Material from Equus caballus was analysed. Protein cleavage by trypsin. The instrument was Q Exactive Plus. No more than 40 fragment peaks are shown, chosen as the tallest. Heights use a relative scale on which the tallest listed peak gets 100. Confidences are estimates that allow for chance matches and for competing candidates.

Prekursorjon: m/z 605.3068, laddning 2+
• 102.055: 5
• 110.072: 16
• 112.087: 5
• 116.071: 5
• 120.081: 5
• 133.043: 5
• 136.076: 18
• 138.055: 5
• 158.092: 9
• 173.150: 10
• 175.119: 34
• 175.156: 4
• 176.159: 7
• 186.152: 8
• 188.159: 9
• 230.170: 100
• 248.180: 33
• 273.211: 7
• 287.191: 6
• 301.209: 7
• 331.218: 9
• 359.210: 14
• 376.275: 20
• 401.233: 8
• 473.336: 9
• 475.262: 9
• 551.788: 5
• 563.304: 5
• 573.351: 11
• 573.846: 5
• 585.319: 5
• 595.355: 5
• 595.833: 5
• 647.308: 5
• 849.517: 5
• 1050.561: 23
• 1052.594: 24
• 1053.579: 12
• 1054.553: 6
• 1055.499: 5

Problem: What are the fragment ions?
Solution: 112.087 [immonium R-NH3]; 120.081 [immonium F]; 158.092 [y1-NH3]; 175.119 [y1]; 230.170 [whole tag]; 273.211 [a1]; 301.209 [b1]; 475.262 [y4]; 563.304 [b3]; 647.308 [y6]

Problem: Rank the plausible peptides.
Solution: [+229.1629]-AFDGDSNVR, probability 98%

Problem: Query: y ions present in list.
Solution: y1, y4 and y6.